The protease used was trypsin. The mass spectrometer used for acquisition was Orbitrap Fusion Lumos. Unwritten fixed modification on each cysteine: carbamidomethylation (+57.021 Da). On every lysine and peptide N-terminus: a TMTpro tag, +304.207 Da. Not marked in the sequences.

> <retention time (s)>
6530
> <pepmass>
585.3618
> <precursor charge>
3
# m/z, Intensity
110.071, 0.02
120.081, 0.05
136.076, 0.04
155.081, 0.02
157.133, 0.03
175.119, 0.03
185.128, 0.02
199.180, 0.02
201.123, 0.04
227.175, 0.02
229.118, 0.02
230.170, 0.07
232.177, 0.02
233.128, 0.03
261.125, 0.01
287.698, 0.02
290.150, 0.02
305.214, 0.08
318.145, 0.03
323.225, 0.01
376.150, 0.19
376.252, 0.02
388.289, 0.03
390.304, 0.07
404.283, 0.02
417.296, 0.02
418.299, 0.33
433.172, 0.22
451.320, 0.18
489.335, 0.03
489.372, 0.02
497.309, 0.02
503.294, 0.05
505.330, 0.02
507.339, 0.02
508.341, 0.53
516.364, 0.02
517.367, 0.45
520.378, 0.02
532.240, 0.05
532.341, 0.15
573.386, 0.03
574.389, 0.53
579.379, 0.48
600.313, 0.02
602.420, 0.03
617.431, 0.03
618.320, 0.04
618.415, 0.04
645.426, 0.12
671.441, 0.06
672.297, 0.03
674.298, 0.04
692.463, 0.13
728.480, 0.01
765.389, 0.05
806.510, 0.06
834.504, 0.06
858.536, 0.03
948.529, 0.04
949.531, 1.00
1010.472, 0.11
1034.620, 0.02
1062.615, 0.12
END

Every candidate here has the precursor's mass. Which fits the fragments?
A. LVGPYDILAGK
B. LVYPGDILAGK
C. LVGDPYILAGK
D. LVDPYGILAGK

LVGPYDILAGK, listed as A. Matched ions (b and y): 11 for A, 9 for B, 9 for C and 8 for D.

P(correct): 0.99
Peak assignments: y1 at 451.320, y2 at 508.341, y3 at 579.379, y4 at 692.463, b1 at 418.299, b2 at 517.367, b3 at 574.389, b4 at 671.441, b5 at 834.504, b6 at 949.531, b7 at 1062.615, a1 at 390.304, a2 at 489.372, a5 at 806.510, a7 at 1034.620, internal-GP at 155.081, internal-LA-CO at 157.133, internal-LA at 185.128, internal-IL-CO at 199.180, internal-DI-CO at 201.123, internal-IL at 227.175, internal-DI at 229.118, internal-PY-CO at 233.128, internal-PY at 261.125, internal-GPY at 318.145, internal-PYD at 376.150, internal-GPYD at 433.172, imm(Y) at 136.076, tag ion at 305.214
Likely co-fragmented peptide: LNLVGGMFDTVQR, charge 3, m/z 585.32; its peaks: y1 at 175.119, y4 at 503.294, b2 at 532.341, y5 at 618.320, b3 at 645.426, y6 at 765.389, b6 at 858.536, y9 at 1010.472